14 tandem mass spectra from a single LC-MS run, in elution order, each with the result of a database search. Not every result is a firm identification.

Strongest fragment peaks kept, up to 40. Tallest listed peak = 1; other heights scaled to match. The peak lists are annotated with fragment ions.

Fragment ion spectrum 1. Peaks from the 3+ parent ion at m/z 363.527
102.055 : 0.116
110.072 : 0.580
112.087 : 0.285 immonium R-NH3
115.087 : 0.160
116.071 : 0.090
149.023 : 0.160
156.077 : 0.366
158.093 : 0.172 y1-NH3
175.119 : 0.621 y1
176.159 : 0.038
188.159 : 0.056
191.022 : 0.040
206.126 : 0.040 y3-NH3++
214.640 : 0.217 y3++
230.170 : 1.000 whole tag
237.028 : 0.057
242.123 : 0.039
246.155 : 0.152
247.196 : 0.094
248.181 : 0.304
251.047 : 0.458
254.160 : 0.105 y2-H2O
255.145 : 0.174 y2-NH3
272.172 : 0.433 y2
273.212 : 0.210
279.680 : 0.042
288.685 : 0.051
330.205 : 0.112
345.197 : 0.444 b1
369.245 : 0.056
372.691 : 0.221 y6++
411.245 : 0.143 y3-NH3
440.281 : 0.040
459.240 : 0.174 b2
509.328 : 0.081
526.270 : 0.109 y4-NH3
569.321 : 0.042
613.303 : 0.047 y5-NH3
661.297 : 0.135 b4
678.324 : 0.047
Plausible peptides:
* (+229.16)-DNSDRPR, 90%

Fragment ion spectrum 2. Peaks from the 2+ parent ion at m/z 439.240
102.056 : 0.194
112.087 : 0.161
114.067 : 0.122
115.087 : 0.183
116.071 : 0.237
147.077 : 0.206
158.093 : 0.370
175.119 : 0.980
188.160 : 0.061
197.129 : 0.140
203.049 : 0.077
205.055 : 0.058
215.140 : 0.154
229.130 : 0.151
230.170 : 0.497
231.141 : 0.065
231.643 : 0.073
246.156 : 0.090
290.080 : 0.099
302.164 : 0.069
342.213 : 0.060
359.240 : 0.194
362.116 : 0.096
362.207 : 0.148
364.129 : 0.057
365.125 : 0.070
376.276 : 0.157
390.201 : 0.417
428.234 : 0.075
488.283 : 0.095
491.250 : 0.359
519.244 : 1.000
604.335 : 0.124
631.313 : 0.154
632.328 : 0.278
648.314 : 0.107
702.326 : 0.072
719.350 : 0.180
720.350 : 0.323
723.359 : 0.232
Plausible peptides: not identified

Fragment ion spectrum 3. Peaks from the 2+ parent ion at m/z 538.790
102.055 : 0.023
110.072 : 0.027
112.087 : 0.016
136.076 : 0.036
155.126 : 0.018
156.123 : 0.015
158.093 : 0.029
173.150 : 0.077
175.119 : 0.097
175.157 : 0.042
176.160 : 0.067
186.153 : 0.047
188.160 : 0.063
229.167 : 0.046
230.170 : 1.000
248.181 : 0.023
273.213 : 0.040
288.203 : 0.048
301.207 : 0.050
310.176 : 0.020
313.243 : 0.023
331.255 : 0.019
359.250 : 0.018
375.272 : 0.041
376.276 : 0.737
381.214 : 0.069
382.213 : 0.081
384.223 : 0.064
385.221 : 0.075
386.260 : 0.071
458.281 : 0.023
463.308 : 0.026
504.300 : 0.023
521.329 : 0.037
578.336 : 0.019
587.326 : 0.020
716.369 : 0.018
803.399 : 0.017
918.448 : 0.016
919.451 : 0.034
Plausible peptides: not identified

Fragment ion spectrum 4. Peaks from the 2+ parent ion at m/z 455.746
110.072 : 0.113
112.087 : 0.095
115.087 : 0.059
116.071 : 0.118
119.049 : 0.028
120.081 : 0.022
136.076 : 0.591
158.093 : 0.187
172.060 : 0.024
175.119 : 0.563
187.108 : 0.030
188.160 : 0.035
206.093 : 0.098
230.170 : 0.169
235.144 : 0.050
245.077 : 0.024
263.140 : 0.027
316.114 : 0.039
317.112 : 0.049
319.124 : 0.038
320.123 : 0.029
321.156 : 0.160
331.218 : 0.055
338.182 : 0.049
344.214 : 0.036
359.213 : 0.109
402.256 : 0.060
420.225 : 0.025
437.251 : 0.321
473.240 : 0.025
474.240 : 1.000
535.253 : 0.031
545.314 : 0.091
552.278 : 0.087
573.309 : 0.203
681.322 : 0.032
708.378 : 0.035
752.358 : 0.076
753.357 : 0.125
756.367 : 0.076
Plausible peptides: unidentified

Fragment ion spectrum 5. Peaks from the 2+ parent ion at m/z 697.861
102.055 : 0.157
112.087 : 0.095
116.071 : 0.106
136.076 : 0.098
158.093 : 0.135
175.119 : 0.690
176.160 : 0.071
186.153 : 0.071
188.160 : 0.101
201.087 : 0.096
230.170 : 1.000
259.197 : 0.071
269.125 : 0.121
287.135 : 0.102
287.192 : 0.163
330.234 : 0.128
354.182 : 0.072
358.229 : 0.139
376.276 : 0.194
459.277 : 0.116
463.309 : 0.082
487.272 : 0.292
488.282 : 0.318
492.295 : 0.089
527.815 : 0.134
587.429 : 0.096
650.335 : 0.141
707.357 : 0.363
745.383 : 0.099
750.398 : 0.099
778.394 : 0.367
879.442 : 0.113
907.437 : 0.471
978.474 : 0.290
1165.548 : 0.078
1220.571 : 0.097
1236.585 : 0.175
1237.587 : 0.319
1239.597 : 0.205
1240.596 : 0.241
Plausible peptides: unknown

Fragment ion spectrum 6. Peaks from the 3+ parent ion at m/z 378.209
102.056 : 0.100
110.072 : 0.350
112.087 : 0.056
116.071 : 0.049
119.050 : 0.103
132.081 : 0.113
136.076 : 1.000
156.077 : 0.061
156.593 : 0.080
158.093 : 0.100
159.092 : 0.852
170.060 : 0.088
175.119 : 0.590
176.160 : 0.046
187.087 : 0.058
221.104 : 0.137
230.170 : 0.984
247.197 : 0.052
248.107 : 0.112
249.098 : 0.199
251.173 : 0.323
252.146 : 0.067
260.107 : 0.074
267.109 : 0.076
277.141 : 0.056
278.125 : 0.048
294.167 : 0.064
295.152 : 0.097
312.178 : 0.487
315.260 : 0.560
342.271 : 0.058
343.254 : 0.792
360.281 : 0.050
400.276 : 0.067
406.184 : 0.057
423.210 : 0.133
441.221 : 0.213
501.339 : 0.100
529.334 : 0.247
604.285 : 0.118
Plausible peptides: no confident match

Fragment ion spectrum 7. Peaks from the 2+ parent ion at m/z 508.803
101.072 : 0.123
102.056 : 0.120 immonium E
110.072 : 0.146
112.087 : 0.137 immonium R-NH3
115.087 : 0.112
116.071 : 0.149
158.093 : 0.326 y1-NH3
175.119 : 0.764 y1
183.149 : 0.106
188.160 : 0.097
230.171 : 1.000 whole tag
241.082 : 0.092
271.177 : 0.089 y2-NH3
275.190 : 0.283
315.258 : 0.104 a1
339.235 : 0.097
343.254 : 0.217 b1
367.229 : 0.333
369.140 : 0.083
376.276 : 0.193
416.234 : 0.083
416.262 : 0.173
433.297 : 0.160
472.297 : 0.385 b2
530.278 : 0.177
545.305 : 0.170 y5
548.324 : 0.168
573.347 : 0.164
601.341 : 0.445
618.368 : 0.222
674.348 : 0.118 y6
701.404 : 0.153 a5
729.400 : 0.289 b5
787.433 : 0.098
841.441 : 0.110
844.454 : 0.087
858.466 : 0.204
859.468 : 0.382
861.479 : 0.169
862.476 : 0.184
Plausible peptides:
* (+229.16)-LEAEGLR, 40%

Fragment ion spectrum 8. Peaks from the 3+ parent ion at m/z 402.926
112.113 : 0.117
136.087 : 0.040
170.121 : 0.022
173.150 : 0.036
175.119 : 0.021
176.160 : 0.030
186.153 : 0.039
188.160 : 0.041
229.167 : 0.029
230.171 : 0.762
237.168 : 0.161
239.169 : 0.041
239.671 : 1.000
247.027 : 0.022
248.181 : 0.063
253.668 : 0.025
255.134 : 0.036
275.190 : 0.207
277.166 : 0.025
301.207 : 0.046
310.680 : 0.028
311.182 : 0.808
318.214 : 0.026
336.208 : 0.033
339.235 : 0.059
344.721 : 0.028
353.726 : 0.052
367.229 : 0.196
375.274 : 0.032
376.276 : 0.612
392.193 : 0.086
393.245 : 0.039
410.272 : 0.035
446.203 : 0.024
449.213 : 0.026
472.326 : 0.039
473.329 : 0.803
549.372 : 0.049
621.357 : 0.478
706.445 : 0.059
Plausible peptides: no confident match

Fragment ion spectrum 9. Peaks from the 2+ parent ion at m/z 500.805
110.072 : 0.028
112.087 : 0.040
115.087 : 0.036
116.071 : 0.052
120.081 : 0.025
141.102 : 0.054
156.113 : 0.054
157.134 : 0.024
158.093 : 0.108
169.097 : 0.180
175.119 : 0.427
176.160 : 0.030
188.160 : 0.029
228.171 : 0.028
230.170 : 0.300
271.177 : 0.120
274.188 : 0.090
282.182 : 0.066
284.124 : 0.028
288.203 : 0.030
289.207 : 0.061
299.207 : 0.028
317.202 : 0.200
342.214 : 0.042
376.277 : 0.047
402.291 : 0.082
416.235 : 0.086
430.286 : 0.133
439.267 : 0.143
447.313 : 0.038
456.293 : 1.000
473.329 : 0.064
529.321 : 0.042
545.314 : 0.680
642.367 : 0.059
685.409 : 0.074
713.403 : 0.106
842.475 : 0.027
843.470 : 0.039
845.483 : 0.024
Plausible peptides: no reliable match

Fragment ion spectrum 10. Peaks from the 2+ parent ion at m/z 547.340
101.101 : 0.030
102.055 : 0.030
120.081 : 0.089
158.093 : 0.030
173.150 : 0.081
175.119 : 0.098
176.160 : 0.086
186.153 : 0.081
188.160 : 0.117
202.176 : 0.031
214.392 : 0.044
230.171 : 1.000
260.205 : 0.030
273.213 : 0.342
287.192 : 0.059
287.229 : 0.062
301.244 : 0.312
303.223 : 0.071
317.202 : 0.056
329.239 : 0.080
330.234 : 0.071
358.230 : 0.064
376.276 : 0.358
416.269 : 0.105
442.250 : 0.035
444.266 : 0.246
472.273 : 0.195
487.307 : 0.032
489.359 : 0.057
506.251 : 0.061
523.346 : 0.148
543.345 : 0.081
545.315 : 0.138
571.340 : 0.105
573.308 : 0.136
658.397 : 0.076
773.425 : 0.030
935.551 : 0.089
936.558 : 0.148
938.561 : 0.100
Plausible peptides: unassigned

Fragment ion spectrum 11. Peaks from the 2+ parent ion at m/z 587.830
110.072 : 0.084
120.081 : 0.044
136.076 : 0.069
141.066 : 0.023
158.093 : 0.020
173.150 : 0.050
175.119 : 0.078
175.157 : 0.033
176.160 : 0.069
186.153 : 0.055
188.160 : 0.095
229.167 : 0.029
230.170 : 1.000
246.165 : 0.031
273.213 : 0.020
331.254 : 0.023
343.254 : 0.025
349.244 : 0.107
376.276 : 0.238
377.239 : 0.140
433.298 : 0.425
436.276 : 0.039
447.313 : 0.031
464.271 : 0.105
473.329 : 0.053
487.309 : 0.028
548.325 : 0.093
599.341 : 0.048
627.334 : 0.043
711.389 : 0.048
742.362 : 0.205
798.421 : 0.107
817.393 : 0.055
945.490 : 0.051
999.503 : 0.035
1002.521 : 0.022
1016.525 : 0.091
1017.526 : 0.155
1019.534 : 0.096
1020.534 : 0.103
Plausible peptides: unknown

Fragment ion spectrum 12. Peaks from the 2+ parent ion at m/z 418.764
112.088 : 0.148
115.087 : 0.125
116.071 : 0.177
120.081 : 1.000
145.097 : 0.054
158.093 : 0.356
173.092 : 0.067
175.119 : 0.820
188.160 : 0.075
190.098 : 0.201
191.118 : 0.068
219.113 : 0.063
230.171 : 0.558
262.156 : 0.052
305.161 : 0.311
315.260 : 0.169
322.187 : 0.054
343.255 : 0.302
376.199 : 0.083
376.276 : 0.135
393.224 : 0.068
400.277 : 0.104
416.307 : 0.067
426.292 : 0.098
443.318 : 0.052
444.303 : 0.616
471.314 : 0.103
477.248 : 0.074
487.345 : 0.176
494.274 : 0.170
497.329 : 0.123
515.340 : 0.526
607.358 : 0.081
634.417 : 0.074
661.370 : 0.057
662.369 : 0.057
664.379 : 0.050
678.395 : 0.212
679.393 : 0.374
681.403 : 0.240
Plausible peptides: not identified

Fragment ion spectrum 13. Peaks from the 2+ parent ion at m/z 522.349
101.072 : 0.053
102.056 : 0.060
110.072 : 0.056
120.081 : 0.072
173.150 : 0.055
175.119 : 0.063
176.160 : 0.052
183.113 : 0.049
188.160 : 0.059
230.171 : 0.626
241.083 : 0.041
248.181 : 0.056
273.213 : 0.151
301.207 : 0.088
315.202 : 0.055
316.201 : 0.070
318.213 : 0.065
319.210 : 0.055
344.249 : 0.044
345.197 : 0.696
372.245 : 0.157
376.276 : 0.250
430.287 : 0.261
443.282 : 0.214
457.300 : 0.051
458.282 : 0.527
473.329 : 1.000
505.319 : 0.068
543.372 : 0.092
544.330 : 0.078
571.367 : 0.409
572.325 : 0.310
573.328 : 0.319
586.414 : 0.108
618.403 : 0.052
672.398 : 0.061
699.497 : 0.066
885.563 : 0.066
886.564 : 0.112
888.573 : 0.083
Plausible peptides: no peptide assigned

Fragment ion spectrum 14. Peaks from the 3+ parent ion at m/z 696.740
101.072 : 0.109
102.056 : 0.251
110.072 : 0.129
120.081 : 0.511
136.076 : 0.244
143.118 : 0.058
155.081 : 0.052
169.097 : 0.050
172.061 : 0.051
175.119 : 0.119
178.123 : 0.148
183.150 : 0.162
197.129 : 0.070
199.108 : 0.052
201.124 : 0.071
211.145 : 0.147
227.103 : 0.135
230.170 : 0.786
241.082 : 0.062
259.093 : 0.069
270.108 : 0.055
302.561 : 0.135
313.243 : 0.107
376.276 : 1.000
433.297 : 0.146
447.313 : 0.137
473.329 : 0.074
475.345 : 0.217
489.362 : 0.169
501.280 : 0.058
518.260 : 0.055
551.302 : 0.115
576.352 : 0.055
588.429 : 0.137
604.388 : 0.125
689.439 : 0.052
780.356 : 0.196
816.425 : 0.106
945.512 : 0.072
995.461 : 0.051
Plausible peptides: no reliable match

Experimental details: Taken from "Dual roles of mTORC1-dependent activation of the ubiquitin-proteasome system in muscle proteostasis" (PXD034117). organism=Mus musculus. Conditions of this sample: material: skeletal muscle. Proteolytic enzyme: trypsin. MS/MS acquired on Q Exactive HF.